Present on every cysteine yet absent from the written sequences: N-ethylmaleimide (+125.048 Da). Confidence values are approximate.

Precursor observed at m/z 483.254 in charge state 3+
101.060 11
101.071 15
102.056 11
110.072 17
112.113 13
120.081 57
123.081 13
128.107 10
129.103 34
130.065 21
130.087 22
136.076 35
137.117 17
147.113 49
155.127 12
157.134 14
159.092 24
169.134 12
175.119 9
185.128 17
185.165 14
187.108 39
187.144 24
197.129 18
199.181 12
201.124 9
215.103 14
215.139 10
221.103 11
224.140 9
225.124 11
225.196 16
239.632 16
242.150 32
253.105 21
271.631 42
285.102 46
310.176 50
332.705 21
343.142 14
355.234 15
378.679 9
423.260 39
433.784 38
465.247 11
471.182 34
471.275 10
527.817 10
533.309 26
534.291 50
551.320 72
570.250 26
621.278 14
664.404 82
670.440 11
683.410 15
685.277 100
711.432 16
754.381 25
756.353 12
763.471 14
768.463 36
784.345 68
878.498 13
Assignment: M[Oxidation]HWVDVLQLYK
Estimated probability: 0.99
Molecular formula: C68H102N16O17S; Calculated mass: 1446.7330 Da; Intensity explained: 62%; Cleavages seen: 9 of 10; Source protein: Ceramide transfer protein (cert, Q9Y128); Location: 123-133; Observed mass: 1446.740 Da; Order not fixed by the main ion series: M1-H2
Fragment assignments: {"147.113": "y1+ +K", "310.176": "y2+ +Y", "423.260": "y3+ +L", "551.320": "y4+ +Q", "664.404": "y5+ +L", "332.705": "y5++", "763.471": "y6+ +V", "878.498": "y7+ +D", "285.102": "b2+ +M[Oxidation]H", "471.182": "b3+ +W", "570.250": "b4+ +V", "685.277": "b5+ +D", "343.142": "b5++", "784.345": "b6+ +V", "129.103": "y1-H2O+", "130.087": "y1-NH3+", "533.309": "y4-H2O+", "534.291": "y4-NH3+", "221.103": "b2-CH4SO+", "621.278": "b5-CH4SO+", "756.353": "a6+", "187.108": "int. VD-CO", "215.103": "int. VD", "242.150": "int. LQ", "355.234": "int. LQL", "101.071": "immonium Q", "110.072": "immonium H", "136.076": "immonium Y", "159.092": "immonium W"}

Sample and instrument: Sample: Drosophila melanogaster. For digestion, trypsin was used. The instrument in this experiment was Q Exactive Plus; ions were fragmented by HCD.